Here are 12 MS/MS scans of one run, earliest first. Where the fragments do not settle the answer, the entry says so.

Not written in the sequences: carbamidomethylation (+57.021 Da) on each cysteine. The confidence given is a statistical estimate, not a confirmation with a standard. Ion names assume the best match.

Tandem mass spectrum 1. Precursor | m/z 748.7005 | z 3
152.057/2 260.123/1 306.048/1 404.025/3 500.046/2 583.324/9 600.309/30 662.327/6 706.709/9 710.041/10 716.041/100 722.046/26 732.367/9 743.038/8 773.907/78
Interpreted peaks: 260.123 y3 | 583.324 b11^2+ | 600.309 y6 | 716.041 p-98^3+ | 732.367 y16-98^2+ | 743.038 p-17^3+ | 773.907 b16-98^2+
Candidate peptides:
1. GNLELRPGATRPGASS(+79.97)PSRPGS	tentative
Neutral mass: 2243.080 Da

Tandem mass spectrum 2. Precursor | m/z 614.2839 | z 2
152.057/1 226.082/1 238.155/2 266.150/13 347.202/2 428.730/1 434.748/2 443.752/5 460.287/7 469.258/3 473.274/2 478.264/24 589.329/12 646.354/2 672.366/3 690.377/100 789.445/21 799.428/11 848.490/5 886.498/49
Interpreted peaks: 347.202 y3 | 434.748 y8-18^2+ | 443.752 y8^2+ | 460.287 y4 | 478.264 y9-98^2+ | 589.329 y5 | 672.366 y6-18 | 690.377 y6 | 789.445 y7 | 886.498 y8
Candidate peptides:
1. SSS(+79.97)PVTELTAR	fairly confident
Modifications: phosphorylation on S3
Theoretical neutral mass: 1226.5544 Da
Error: -0.9 ppm
From protein: Serine/arginine repetitive matrix protein 2 (Srrm2, Q8BTI8)
Neutral mass: 1226.553 Da

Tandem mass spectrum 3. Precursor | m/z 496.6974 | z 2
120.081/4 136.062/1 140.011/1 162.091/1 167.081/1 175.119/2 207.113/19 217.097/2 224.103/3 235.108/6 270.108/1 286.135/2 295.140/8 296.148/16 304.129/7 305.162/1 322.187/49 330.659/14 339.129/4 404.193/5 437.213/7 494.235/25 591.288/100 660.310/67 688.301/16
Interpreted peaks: 120.081 immonium F | 175.119 y1 | 207.113 a2 | 217.097 b2-18 | 235.108 b2 | 270.108 internal-PGD | 296.148 y5^2+ | 304.129 b3-98 | 305.162 y2-17 | 322.187 y2 | 330.659 y6-98^2+ | 404.193 y7-98^2+ | 437.213 y3 | 494.235 y4 | 591.288 y5 | 660.310 y6-98
Candidate peptides:
1. SFS(+79.97)PGDFR	confident
Modifications: phosphorylation on S3
Theoretical neutral mass: 991.3801 Da
Error: +0.2 ppm
From protein: Aftiphilin (Aftph, Q80WT5)
Neutral mass: 991.380 Da

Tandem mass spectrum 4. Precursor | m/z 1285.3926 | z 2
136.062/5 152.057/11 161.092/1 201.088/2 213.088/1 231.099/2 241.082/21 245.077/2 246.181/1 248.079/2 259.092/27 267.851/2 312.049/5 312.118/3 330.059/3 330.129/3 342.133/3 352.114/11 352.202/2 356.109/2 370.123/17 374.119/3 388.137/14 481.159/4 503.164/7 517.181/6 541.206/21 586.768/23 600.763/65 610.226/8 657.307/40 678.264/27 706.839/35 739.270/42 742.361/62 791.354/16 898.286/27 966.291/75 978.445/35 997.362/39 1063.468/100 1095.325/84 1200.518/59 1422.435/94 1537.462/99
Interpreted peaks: 161.092 y2 | 201.088 internal-EA | 231.099 internal-EE-28 | 241.082 internal-EE-18 | 245.077 internal-ED | 259.092 internal-EE | 312.118 internal-EEA-18 | 330.129 internal-EEA | 356.109 internal-EED-18 | 370.123 internal-EEE-18 | 374.119 internal-EED | 388.137 internal-EEE | 503.164 internal-EEDE | 517.181 internal-EEEE | 541.206 b4 | 610.226 b5-98 | 739.270 b6-98 | 898.286 b14-98^2+ | 966.291 b7 | 997.362 b8-98 | 1095.325 b8 | 1422.435 b11-98 | 1537.462 b12-98
Candidate peptides:
1. (-17.03)-QYHES(+79.97)EEES(+79.97)EEDEEEEEEAA	fairly confident
Modifications: cyclisation to pyroglutamate on the N-terminus, phosphorylation on S5 and phosphorylation on S9
Theoretical neutral mass: 2568.7738 Da
Error: -1.2 ppm
From protein: Probable RNA-binding protein EIF1AD (Eif1ad, Q3THJ3)
Neutral mass: 2568.771 Da

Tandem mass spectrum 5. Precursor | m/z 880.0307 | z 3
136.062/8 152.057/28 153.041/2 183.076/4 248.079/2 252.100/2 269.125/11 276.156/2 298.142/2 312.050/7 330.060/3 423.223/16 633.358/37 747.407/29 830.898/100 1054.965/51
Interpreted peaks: 183.076 b2-17 | 269.125 b3-98 | 276.156 y2 | 423.223 y3 | 633.358 y5 | 747.407 y6 | 1054.965 y17^2+
Candidate peptides:
1. AQS(+79.97)YPDNHQEFTDYDNPIFEK	leaning
2. AQSY(+79.97)PDNHQEFTDYDNPIFEK	doubtful
These differ only in where the modification sits.
From protein: Mitogen-activated protein kinase kinase kinase 2 (Map3k2, Q61083)
Neutral mass: 2637.070 Da

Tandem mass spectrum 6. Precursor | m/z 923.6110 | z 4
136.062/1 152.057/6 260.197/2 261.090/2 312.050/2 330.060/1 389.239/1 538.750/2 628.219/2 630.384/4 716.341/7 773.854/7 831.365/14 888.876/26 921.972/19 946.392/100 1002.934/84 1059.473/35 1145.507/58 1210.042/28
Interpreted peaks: 260.197 y2 | 261.090 b2 | 389.239 y3 | 630.384 y5 | 716.341 y12^2+ | 773.854 y13^2+ | 831.365 y14^2+ | 888.876 y15^2+ | 946.392 y16^2+ | 1002.934 y17^2+ | 1059.473 y18^2+ | 1145.507 y20^2+
Candidate peptides:
1. MES(+79.97)EAGADDSAEEGDLLDDDDNEDRGDDQLELK	tentative
2. MESEAGADDS(+79.97)AEEGDLLDDDDNEDRGDDQLELK	tentative
These differ only in where the modification sits.
From protein: Heterogeneous nuclear ribonucleoproteins C1/C2 (Hnrnpc, Q9Z204)
Neutral mass: 3690.415 Da

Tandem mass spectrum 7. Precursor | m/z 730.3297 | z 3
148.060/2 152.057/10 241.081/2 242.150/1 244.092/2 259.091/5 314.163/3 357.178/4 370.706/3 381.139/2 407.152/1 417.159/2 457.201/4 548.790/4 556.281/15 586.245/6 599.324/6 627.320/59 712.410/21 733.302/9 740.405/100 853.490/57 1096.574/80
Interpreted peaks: 148.060 y1 | 242.150 internal-LQ | 244.092 internal-QD | 259.091 y2-18 | 314.163 b6^2+ | 357.178 internal-LQD | 370.706 b7^2+ | 407.152 internal-QDY | 417.159 y4-98 | 548.790 b10^2+ | 556.281 b5 | 599.324 a6 | 627.320 b6 | 712.410 a7 | 733.302 y7-98 | 740.405 b7 | 853.490 b8 | 1096.574 b10
Candidate peptides:
1. RAEAQALLQDYVSTQS(+79.97)AEE	tentative
2. RAEAQALLQDYVS(+79.97)TQSAEE	doubtful
3. RAEAQALLQDYVST(+79.97)QSAEE	doubtful
4. RAEAQALLQDY(+79.97)VSTQSAEE	doubtful
These differ only in where the modification sits.
Neutral mass: 2187.967 Da

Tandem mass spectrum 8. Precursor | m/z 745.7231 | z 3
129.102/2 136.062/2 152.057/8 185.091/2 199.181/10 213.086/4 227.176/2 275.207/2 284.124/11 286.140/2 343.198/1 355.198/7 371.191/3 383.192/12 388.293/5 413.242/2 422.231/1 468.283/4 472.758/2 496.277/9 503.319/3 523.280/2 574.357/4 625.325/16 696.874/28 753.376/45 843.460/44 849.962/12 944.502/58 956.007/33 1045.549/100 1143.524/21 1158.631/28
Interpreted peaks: 129.102 y1-18 | 185.091 internal-PD-28 | 199.181 a2 | 213.086 internal-PD | 227.176 b2 | 275.207 y2 | 284.124 internal-PDA | 286.140 internal-DAV | 343.198 y6-18^2+ | 371.191 internal-LEQ | 383.192 internal-PDAV | 388.293 y3 | 413.242 internal-AVLE | 422.231 y8-98^2+ | 472.758 y9-98^2+ | 496.277 internal-PDAVL | 503.319 y4 | 523.280 y10-98^2+ | 574.357 y5 | 843.460 y8-98 | 849.962 y16-98^2+ | 944.502 y9-98 | 956.007 y18-98^2+ | 1045.549 y10-98 | 1143.524 y10 | 1158.631 y11-98
Candidate peptides:
1. LLPDAVLEQLTTAS(+79.97)EADIKK	fairly confident
Modifications: phosphorylation on S14
Theoretical neutral mass: 2234.1447 Da
Error: +1.2 ppm
From protein: U3 small nucleolar RNA-associated protein NOL7 (Nol7, Q9D7Z3)
Neutral mass: 2234.147 Da

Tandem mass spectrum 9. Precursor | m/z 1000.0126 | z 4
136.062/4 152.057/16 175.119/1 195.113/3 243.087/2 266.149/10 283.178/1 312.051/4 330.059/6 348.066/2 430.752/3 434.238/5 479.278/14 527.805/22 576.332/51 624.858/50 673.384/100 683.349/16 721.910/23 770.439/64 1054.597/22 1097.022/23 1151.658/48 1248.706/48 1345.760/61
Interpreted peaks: 175.119 y1 | 195.113 internal-PP | 266.149 internal-PAP | 430.752 y8^2+ | 434.238 internal-PAPPA | 479.278 y9^2+ | 527.805 y10^2+ | 576.332 y11^2+ | 624.858 y12^2+ | 673.384 y13^2+ | 683.349 b7 | 721.910 y14^2+ | 770.439 y15^2+ | 1054.597 y10 | 1097.022 b22^2+ | 1151.658 y11 | 1248.706 y12 | 1345.760 y13
Candidate peptides:
1. ERAPTGAPS(+79.97)PGPPS(+79.97)PGPVVLPAPPAPPPPPPPPPPLPPSR	fairly confident
Modifications: phosphorylation on S9 and phosphorylation on S14
Theoretical neutral mass: 3996.0104 Da
Error: +2.7 ppm
From protein: Widely-interspaced zinc finger motifs (Wiz, F6ZBR8)
Neutral mass: 3996.021 Da

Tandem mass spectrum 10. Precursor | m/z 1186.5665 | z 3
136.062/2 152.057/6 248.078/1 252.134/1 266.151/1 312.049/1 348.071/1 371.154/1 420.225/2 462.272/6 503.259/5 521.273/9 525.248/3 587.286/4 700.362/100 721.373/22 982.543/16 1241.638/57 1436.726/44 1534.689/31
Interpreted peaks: 252.134 internal-PPG | 266.151 internal-PPA | 371.154 internal-PDGT | 420.225 internal-PAPPG | 462.272 internal-PPAPV | 521.273 internal-PPGTPA | 525.248 b6 | 700.362 y6 | 721.373 b8 | 1241.638 b14 | 1436.726 y14-98 | 1534.689 y14
Candidate peptides:
1. GAMPPAPVPPGTPAPPGPATMMPDGTLGLT(+79.97)PPTTER	tentative
2. GAMPPAPVPPGTPAPPGPATMMPDGT(+79.97)LGLTPPTTER	doubtful
These differ only in where the modification sits.
Neutral mass: 3556.678 Da

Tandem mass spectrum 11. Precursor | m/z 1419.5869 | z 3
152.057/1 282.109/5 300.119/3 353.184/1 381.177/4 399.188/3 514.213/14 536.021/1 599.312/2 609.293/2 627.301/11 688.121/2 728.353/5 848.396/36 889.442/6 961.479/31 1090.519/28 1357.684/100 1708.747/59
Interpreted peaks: 282.109 b3-18 | 300.119 b3 | 381.177 b4-18 | 399.188 b4 | 514.213 b5 | 609.293 b6-18 | 627.301 b6 | 728.353 b7 | 848.396 y7 | 961.479 y8 | 1090.519 y9 | 1357.684 y12
Candidate peptides:
1. DPSVDITQDLVDES(+79.97)EEERFDDMSS(+79.97)PGLELPSCELSR	tentative
2. DPSVDITQDLVDESEEERFDDMS(+79.97)S(+79.97)PGLELPSCELSR	doubtful
3. DPSVDIT(+79.97)QDLVDESEEERFDDMSS(+79.97)PGLELPSCELSR	doubtful
4. DPSVDITQDLVDES(+79.97)EEERFDDMS(+79.97)SPGLELPSCELSR	doubtful
These differ only in where the modification sits.
From protein: Serine/threonine-protein phosphatase 4 regulatory subunit 3A (Ppp4r3a, Q6P2K6)
Neutral mass: 4255.739 Da

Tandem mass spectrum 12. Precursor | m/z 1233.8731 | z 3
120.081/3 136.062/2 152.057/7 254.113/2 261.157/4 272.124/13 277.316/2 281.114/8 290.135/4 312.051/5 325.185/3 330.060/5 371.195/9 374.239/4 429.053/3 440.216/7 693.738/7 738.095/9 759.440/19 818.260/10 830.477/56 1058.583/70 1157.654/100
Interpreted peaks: 261.157 y2 | 272.124 b3-18 | 290.135 b3 | 325.185 internal-PNI | 371.195 b4-18 | 374.239 y3 | 440.216 internal-PNID | 759.440 y7 | 830.477 y8 | 1058.583 y10 | 1157.654 y11
Candidate peptides:
1. STTVPNIDGS(+79.97)LNTEDDDDDEDDVVDLAANSLLNK	doubtful
2. STTVPNIDGSLNT(+79.97)EDDDDDEDDVVDLAANSLLNK	doubtful
These differ only in where the modification sits.
Neutral mass: 3698.597 Da

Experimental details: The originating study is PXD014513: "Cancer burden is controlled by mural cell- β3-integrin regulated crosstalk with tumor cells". The biological material was derived from Mus musculus. Lysis in 8 M urea, dilution to 2 M with HEPES, trypsin digestion, Oasis-HLB desalting, TiO2 phosphopeptide enrichment; LC-MS/MS on Q Exactive Plus. Recorded for this sample: extract: TiO2 phosphopeptide enrichment. Digest: trypsin. The spectra were recorded on Q Exactive Plus.